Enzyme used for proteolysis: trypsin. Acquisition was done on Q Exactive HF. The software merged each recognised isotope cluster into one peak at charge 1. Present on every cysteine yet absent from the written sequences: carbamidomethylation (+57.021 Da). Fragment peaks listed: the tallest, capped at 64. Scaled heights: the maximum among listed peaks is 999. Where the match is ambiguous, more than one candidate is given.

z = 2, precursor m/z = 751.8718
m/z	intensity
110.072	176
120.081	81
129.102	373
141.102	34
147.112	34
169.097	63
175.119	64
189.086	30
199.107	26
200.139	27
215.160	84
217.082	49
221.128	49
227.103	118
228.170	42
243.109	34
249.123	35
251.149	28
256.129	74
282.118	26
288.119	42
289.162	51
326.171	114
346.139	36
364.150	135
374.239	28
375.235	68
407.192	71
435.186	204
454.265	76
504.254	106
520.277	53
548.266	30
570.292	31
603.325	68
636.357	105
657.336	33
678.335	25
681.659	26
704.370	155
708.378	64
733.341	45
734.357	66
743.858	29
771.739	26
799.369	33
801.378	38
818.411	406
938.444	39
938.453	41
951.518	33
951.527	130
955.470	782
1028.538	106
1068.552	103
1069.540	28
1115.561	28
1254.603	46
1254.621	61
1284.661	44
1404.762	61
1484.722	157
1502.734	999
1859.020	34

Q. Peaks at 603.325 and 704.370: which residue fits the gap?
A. The residue mass of threonine (T) is 101.048, which matches the gap of 101.045.

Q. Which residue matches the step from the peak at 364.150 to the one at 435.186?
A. The distance between the peaks is 71.036, which fits the residue mass of alanine (A), 71.037.

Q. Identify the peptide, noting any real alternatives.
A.
  FTDAIHNTVSQGGR | firm

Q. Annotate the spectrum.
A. 110.072 -> immonium H; 120.081 -> immonium F; 175.119 -> y1; 189.086 -> int. TD-CO; 217.082 -> int. TD; 221.128 -> a2; 243.109 -> int. QGG; 249.123 -> b2; 251.149 -> int. IH; 288.119 -> int. TDA; 289.162 -> y3; 346.139 -> b3-H2O; 364.150 -> b3; 407.192 -> a4; 435.186 -> b4; 504.254 -> y5; 520.277 -> a5; 548.266 -> b5; 570.292 -> y11++; 603.325 -> y6; 678.335 -> y13++; 704.370 -> y7; 799.369 -> b7; 801.378 -> y8-NH3; 818.411 -> y8; 938.444 -> y9-NH3; 955.470 -> y9; 1068.552 -> y10; 1254.621 -> y12; 1502.734 -> precursor

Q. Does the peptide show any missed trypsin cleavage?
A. None.